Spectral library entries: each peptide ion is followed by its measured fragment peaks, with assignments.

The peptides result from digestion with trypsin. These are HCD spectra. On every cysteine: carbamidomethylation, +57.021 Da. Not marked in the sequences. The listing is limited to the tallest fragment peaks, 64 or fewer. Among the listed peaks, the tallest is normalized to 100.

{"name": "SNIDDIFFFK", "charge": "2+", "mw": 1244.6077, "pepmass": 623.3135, "peaks": [[130.087,18,"y1-NH3+"],[136.075,32],[147.113,52,"y1+"],[155.082,28],[157.061,21],[173.093,34],[173.128,100],[185.057,21,"b2-NH3+"],[200.141,39],[201.087,49],[201.124,52],[202.082,90,"b2+"],[235.109,21],[270.145,34],[294.182,46,"y2+"],[441.247,27,"y3+"],[503.288,20],[588.321,35,"y4+"],[616.373,24],[617.368,36],[631.398,22],[730.459,34],[744.475,31],[773.805,18],[774.783,21],[816.421,22,"y6+"],[844.546,29],[930.561,45],[931.445,31,"y7+"],[1017.184,19],[1044.604,59],[1045.585,56]]}
Reliability: confident

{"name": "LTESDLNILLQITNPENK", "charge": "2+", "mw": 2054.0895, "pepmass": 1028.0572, "peaks": [[200.140,19,"LN-CO internal"],[215.140,27,"b2+"],[228.136,24,"LN internal"],[229.484,27],[232.298,19],[261.156,27,"y2+"],[487.254,100,"y4+"],[528.228,22,"b5-H2O+"],[601.284,28,"y5+"],[672.307,21],[702.349,43,"y6+"],[773.376,32,"b7+"],[815.432,50,"y7+"],[886.438,36,"b8+"],[925.496,23],[926.460,24,"y8-NH3+"],[943.486,36,"y8+"],[984.442,21],[1056.563,54,"y9+"],[1169.653,90,"y10+"],[1282.728,31,"y11+"],[1396.784,30,"y12+"],[1701.693,23]]}
Reliability: confident